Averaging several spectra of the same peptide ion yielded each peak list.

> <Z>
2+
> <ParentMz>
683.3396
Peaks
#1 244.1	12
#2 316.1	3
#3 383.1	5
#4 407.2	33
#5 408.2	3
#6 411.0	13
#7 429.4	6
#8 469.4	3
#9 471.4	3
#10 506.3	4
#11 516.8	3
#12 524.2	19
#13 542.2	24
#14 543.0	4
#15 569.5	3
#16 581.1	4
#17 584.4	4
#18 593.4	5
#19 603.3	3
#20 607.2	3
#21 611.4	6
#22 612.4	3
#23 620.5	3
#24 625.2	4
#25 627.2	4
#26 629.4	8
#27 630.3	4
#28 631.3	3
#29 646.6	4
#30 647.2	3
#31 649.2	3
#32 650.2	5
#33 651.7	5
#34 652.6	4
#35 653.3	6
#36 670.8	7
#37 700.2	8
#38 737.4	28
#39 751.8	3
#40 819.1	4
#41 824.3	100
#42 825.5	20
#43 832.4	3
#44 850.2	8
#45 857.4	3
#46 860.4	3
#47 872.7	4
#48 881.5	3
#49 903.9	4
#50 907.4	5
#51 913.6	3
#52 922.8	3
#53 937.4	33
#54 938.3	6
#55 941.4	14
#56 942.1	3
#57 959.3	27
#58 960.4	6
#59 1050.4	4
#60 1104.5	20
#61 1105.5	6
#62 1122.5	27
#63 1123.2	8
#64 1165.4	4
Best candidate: EADLLSAC[+57.0215]VYPK (confidence 0.99)
Chemical formula: C60H96N14O20S; Matched intensity: 69%; Protein match: Uncharacterized methyltransferase C1B3.06c (SPAC1B3.06c, O13871); Stretches of unproven order: E1-D3, P11-K12
Peak identities: [(244.1, "y2+"), (316.1, "b3+"), (407.2, "y3+"), (408.2, "y3+ isotope"), (411.0, "b4-H2O+"), (506.3, "y4+"), (524.2, "b5-H2O+"), (542.2, "b5+"), (629.4, "b6+"), (630.3, "b6+ isotope"), (649.2, "y5-NH3+"), (700.2, "b7+"), (737.4, "y6+"), (824.3, "y7+"), (860.4, "b8+"), (937.4, "y8+"), (938.3, "y8+ isotope"), (941.4, "b9-H2O+"), (959.3, "b9+"), (960.4, "b9+ isotope"), (1104.5, "b10-H2O+"), (1105.5, "b10-H2O+ isotope"), (1122.5, "b10+")]

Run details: Organism of origin: Schizosaccharomyces pombe. The fragmentation method was CID. Fragments were measured at unit resolution, so match them within 0.5 m/z.